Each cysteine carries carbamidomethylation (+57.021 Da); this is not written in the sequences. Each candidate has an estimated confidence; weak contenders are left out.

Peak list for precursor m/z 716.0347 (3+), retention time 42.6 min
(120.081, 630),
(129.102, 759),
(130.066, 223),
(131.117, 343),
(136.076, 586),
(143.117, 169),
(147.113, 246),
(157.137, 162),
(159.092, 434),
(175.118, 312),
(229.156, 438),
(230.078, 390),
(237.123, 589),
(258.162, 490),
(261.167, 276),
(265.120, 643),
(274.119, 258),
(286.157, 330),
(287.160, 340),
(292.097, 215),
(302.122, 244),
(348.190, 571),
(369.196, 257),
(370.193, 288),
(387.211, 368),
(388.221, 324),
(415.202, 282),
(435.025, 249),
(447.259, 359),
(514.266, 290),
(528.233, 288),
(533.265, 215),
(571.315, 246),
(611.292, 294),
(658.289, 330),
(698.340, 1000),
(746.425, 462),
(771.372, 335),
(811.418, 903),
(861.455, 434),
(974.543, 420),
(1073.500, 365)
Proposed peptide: VFNHCLTGSGVIDWLVSNK
Match probability: 99%
Close rivals: none in contention
Modified residues: only the fixed ones | Molecular formula: C96H148N26O28S | Theoretical neutral mass: 2145.0677 Da | Precursor error: +6.8 ppm | Matched intensity: 36% | Cleavages seen: 9 of 18 | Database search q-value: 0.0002
Labelled peaks: y1 147.113, y3 348.190, y4 447.259, y6 746.425, y7 861.455, y8 974.543, b5 658.289, b6 771.372, b10 1073.500, y1-H2O 129.102, b10-H2O²⁺ 528.233, internal IDW 415.202, imm. F 120.081, imm. W 159.092

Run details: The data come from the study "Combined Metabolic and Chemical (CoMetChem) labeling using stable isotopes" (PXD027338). The material is from Mus musculus. Conditions of this sample: strain: RAW 264.7; material: histones from macrophage cell nuclei; extract: acid extraction, chemical acetylation with 13C4,D6-acetic anhydride, tryptic digest; method: nano-LC-MS/MS, Orbitrap, DDA with inclusion list. The peptides result from digestion with trypsin. The method of fragmentation was HCD.